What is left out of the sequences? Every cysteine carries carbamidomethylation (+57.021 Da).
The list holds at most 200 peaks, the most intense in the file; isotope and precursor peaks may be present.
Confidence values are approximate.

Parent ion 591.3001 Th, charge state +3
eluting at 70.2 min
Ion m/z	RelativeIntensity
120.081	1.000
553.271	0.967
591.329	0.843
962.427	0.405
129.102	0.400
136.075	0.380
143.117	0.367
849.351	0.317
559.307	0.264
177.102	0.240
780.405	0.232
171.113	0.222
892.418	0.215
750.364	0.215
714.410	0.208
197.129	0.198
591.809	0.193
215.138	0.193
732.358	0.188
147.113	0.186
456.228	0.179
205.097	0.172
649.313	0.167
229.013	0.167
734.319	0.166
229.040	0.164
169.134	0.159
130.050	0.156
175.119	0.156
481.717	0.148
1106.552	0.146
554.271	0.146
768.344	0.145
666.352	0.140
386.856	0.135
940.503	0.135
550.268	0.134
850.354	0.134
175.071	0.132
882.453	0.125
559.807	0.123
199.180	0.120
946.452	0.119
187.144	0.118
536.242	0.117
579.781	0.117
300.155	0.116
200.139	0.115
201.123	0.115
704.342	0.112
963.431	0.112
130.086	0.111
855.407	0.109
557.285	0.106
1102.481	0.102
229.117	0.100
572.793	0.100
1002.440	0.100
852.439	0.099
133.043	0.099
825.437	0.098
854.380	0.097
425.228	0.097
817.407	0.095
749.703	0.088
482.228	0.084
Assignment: KDEYITIENLGASYR, probability 99%
Error: -0.2 ppm
Explained intensity: 24%
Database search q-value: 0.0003
From protein: E3 ubiquitin-protein ligase DZIP3 (DZIP3, Q86Y13)
Taxon: Homo sapiens
Observed mass: 1770.878 Da
Residues the ladder does not order: K1-Y4, I7-E8, G11-Y14
Ions assigned: y1 (175.119), y5 (553.271), y6 (666.352), y7 (780.405), b4 (536.242), b5 (649.313), b6 (750.364), b9 (1106.552), y8-NH3 (892.418), b6-H2O (732.358), immonium Y (136.075), y5 isotope (554.271)
Probably mixed in: DSFDDRGPSLNPVLDYDHGSR (4+, m/z 591.27): y4 (456.228), y6 (734.319), y7 (849.351), y8 (962.427)

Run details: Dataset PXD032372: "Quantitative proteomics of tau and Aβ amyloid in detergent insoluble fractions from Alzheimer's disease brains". The sample material stems from Homo sapiens. Sample conditions: material: frontal cortex; clinical group: Alzheimer's disease. Peptides were produced with trypsin as the protease. Fragmentation by HCD; spectra measured on Orbitrap Eclipse.